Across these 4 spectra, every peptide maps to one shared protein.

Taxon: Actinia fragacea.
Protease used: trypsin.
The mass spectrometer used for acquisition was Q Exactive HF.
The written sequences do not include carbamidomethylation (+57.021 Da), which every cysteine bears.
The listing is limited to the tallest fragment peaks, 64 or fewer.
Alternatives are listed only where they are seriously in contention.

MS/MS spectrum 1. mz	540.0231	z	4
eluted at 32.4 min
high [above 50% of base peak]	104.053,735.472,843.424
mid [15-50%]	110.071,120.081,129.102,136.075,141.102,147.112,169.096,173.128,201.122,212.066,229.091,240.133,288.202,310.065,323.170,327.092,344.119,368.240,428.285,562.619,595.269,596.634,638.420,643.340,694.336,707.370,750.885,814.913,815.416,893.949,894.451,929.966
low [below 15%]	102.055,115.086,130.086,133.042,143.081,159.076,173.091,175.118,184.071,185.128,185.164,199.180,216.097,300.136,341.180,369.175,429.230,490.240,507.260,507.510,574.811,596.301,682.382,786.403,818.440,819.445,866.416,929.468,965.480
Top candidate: MPAATGGASGAHFYRPPAELR (99%)
Matched peaks:
175.118,y1
288.202,y2
682.382,y6
574.811,y9++
643.340,y10++
429.230,y10+++
707.370,y12++
750.885,y13++
786.403,y14++
814.913,y15++
843.424,y16++
562.619,y16+++
893.949,y17++
596.301,y17+++
929.468,y18++
507.260,y20++++
300.136,b3
216.097,int(TGG)
240.133,int(PAA)
341.180,int(PAAT)
102.055,E immonium
104.053,M immonium
110.071,H immonium
120.081,F immonium
136.075,Y immonium
507.510,y20++++ isotope
596.634,y17+++ isotope
815.416,y15++ isotope
894.451,y17++ isotope
929.966,y18++ isotope

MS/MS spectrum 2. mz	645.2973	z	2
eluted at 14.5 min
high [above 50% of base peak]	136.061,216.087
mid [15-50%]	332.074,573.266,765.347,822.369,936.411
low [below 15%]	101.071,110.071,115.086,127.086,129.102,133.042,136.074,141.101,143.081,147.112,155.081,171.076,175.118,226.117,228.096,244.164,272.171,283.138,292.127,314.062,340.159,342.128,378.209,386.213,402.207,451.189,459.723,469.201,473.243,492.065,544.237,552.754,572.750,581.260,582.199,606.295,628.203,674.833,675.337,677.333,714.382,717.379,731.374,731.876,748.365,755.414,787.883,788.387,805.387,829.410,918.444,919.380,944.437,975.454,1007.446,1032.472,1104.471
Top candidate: GAGPANGPSNYER (99%)
Matched peaks:
175.118,y1
581.260,y4
765.347,y6
822.369,y7
936.411,y8
1007.446,y9
552.754,y10++
283.138,b4
919.380,y8-NH3
544.237,y10-NH3++
572.750,y11-NH3++
451.189,b6-NH3
101.071,a2
136.074,Y immonium

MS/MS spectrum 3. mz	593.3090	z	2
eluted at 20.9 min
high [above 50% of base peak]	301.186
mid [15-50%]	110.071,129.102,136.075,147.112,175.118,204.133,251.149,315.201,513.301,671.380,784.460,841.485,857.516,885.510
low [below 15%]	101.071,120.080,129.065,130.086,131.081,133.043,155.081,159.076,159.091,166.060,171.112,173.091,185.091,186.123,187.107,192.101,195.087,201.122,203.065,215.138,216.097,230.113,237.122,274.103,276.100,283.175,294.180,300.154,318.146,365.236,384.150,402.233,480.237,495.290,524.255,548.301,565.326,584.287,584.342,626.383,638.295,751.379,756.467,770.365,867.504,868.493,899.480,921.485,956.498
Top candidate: GATGDGTLPTPAK (99%)
Matched peaks:
147.112,y1
315.201,y3
513.301,y5
626.383,y6
784.460,y8
899.480,y9
956.498,y10
129.065,b2
230.113,b3
770.365,b9
129.102,y1-H2O
130.086,y1-NH3
201.122,y2-NH3
495.290,y5-H2O
384.150,b5-H2O
101.071,a2
274.103,int(TGD)

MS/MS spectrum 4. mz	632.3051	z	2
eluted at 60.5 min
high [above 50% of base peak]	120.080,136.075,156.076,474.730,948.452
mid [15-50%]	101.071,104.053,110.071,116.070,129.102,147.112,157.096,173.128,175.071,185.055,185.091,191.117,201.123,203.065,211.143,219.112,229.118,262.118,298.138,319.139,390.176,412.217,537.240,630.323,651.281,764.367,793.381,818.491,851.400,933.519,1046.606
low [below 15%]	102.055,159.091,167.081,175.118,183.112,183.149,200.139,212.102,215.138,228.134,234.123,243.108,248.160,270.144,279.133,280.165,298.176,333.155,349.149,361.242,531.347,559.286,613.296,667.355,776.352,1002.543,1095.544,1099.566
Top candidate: DSLPSLNFAYH (99%)
Matched peaks:
156.076,y1
319.139,y2
390.176,y3
537.240,y4
651.281,y5
764.367,y6
851.400,y7
948.452,y8
474.730,y8++
203.065,b2
185.055,b2-H2O
298.138,b3-H2O
175.071,a2
157.096,int(PS-CO)
167.081,int(PS-H2O)
173.128,int(SL-CO)
183.112,int(SL-H2O)
183.149,int(LP-CO)
185.091,int(PS)
191.117,int(FA-CO)
200.139,int(LN-CO)
201.123,int(SL)
211.143,int(LP)
219.112,int(FA)
228.134,int(LN)
234.123,int(NF-CO)
262.118,int(NF)
280.165,int(SLP-H2O)
298.176,int(SLP)
333.155,int(NFA)
412.217,int(PSLN)
559.286,int(PSLNF)
630.323,int(PSLNFA)
110.071,H immonium
120.080,F immonium
136.075,Y immonium

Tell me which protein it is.
chitinase (LOC116307000, A0A6P8J0J2, Actinia tenebrosa).

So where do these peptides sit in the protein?
GAGPANGPSNYER (37-49), DSLPSLNFAYH (78-88), GATGDGTLPTPAK (126-138), MPAATGGASGAHFYRPPAELR (279-299).

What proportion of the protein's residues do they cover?
Together they cover 58 out of 430 residues (13%).